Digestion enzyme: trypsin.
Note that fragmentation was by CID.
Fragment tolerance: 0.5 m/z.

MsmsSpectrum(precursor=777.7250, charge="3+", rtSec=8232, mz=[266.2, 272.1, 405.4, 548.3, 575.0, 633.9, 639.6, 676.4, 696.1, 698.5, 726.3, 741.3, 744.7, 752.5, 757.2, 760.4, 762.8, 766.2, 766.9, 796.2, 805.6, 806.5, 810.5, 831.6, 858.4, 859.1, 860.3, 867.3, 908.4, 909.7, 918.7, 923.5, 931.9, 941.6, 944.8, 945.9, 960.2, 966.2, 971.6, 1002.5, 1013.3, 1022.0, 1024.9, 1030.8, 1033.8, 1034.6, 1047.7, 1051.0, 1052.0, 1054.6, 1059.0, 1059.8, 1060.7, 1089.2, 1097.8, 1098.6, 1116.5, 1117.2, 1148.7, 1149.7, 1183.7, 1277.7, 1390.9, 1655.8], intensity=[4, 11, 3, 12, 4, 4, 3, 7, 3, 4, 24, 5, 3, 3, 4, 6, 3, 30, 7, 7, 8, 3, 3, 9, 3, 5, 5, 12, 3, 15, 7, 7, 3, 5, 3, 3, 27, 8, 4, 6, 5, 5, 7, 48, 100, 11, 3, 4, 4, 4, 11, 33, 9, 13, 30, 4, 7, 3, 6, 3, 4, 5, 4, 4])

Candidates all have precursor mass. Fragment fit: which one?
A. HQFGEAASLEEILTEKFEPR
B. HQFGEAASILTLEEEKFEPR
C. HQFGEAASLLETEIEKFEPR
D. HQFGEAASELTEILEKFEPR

Pick C, HQFGEAASLLETEIEKFEPR. b and y ion matches: 20 for A, 23 for B, 28 for C and 18 for D.

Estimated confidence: firm
What each peak is: y18++ = 1033.8, b18++ = 1030.8, y19++ = 1097.8, y17++ = 960.2, y19-H2O+++ = 726.3, y4 = 548.3, y15++ = 867.3, y2 = 272.1, y14++ = 831.6, y6 = 805.6, b17++ = 966.2, y7 = 918.7, b9-H2O = 923.5, y13++ = 796.2, y5 = 676.4, y9 = 1148.7, b9 = 941.6, b7 = 741.3, y10 = 1277.7, y9++ = 575.0, b10 = 1054.6, b11 = 1183.7, b2 = 266.2, b15 = 1655.8, y11 = 1390.9, y12++ = 752.5, y11++ = 696.1, y10++ = 639.6, y8 = 1047.7, b8-H2O = 810.5, y9 13C = 1149.7, y6 13C = 806.5